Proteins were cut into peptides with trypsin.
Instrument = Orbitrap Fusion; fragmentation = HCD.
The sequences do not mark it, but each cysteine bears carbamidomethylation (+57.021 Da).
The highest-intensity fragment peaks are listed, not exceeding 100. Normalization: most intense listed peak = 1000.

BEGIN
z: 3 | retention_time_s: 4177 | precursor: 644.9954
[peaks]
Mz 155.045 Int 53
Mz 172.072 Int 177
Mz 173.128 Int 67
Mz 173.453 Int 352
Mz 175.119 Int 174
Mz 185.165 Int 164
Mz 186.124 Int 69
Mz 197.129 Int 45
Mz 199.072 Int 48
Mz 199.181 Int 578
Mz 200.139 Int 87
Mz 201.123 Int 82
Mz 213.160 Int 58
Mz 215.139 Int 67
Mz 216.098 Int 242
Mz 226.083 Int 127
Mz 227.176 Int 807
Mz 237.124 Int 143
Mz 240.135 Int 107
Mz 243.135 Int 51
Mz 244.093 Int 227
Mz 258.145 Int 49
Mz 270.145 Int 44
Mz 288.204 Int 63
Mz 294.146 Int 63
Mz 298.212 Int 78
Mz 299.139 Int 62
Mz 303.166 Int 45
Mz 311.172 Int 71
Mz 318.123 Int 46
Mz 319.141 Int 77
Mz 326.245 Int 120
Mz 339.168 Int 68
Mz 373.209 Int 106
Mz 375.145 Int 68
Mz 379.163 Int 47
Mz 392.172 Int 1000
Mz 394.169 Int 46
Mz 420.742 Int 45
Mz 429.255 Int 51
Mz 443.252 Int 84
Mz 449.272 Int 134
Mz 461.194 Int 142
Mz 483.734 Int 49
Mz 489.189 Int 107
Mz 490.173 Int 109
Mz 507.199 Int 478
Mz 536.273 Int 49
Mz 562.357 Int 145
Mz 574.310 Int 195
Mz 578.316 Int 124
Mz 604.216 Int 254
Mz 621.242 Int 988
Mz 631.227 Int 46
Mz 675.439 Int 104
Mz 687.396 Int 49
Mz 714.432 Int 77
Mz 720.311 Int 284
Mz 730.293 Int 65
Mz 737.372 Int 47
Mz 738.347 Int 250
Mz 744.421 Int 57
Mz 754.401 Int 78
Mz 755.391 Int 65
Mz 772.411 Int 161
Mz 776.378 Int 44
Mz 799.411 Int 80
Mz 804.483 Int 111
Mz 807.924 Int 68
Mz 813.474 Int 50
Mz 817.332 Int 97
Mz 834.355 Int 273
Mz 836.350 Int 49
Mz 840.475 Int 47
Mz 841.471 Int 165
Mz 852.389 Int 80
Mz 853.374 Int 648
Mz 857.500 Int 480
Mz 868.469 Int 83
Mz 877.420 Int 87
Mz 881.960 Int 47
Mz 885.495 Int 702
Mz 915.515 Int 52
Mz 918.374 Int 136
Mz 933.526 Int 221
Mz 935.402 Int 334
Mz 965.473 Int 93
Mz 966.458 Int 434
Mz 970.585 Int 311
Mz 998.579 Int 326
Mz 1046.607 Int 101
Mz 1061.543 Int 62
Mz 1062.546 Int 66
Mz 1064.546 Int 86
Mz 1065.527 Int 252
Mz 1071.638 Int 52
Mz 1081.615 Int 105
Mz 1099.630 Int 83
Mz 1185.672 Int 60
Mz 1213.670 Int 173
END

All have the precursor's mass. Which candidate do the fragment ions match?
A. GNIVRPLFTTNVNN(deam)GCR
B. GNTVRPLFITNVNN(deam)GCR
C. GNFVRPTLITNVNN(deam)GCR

GNFVRPTLITNVNN(deam)GCR, choice C. Matched b and y fragment ions: 12 for A, 13 for B and 17 for C.

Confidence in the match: secure
Identified fragments: 155.045 is b2-17, 172.072 is b2, 175.119 is y1, 197.129 is internal TL-18, 199.181 is internal LI-28, 215.139 is internal TL, 216.098 is internal TN, 227.176 is internal LI, 318.123 is y2-17, 319.141 is b3, 375.145 is y3-17, 392.172 is y3, 443.252 is b8^2, 489.189 is y4-18, 490.173 is y4-17, 507.199 is y4, 574.310 is b5, 604.216 is y5-17, 621.242 is y5, 720.311 is y6, 744.421 is a7, 754.401 is b7-18, 755.391 is b7-17, 772.411 is b7, 799.411 is y14-17^2, 807.924 is y14^2, 817.332 is y7-17, 834.355 is y7, 857.500 is a8, 868.469 is b8-17, 885.495 is b8, 918.374 is y8-17, 935.402 is y8, 970.585 is a9, 998.579 is b9, 1071.638 is a10, 1081.615 is b10-18, 1099.630 is b10, 1185.672 is a11, 1213.670 is b11